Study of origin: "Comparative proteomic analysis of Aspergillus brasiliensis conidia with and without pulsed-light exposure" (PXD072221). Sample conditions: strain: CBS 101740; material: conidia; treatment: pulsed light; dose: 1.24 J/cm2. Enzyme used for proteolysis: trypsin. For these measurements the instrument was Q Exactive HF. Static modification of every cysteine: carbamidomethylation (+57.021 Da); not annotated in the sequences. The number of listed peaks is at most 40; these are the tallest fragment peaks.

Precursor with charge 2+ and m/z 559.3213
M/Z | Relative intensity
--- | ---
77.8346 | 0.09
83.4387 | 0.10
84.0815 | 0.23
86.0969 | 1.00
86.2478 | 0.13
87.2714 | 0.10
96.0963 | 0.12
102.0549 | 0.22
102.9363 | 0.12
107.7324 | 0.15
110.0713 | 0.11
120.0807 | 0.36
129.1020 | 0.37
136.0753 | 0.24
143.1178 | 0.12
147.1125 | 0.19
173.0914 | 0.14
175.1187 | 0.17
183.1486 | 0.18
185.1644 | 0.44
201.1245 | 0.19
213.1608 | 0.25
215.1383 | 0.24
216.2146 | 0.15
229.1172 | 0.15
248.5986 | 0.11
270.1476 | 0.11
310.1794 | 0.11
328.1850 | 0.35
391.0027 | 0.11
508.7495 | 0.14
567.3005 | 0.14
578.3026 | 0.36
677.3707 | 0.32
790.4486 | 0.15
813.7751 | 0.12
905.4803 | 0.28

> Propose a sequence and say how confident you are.
VLDLVAAFNR, probability 0.99

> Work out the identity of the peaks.
- 86.0969: immonium L/I
- 120.0807: immonium F
- 175.1187: y1
- 185.1644: a2
- 201.1245: LD-CO internal
- 213.1608: b2
- 229.1172: LD internal
- 310.1794: b3-H2O
- 328.1850: b3
- 578.3026: y5
- 677.3707: y6
- 790.4486: y7
- 905.4803: y8

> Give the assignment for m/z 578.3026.
mz=578.3026; ion=y5; description=the last 5 residues (AAFNR), charge 1+